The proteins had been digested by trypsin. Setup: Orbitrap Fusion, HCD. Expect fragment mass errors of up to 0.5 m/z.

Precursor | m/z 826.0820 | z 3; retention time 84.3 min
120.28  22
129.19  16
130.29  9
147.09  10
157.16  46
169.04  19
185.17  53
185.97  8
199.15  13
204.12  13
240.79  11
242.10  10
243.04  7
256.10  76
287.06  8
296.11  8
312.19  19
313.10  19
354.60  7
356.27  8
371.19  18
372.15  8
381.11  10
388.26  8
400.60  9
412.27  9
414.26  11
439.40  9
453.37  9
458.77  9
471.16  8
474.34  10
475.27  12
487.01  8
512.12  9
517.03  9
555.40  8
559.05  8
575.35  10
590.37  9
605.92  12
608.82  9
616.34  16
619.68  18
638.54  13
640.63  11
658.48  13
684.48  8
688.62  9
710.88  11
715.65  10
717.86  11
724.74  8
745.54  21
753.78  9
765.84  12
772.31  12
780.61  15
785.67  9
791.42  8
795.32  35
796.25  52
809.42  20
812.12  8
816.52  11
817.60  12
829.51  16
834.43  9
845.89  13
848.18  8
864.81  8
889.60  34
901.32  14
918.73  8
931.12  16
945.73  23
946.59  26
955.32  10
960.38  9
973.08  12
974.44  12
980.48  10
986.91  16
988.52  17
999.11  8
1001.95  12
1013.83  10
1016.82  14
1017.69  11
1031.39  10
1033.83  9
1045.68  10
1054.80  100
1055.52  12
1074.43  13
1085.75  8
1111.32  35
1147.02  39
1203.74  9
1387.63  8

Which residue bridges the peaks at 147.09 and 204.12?
Observed 57.03, residue mass 57.02, matched to glycine (G).

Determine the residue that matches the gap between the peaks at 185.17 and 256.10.
The match is alanine (A): gap 70.93, residue mass 71.04.

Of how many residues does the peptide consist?
Its length is 23 residues.

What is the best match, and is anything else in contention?
ALALGC[Carbamidomethyl]LDEMKAEETVEIDLAGK (prob. 99%)

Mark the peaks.
1054.80 -> y19^2, 256.10 -> b3, 185.17 -> b2, 157.16 -> a2, 1147.02 -> y21^2, 1111.32 -> y20^2, 889.60 -> y16^2, 745.54 -> y7, 616.34 -> y6, 931.12 -> b17^2, 1074.43 -> b10 or y10, 204.12 -> y2, 147.09 -> y1, 1203.74 -> y11, 388.26 -> y4, 684.48 -> y18^3, 555.40 -> y15^3

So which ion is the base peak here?
mz=1054.80; ion=y19^2; description=the last 19 residues (GCLDEMKAEETVEIDLAGK), charge 2+

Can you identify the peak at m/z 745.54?
The ion y7 accounts for m/z 745.54: the last 7 residues (EIDLAGK), charge 1+.

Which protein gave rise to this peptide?
Ribosomal silencing factor RsfS (rsfS, A0AAX3WRM9), residues 20 to 42.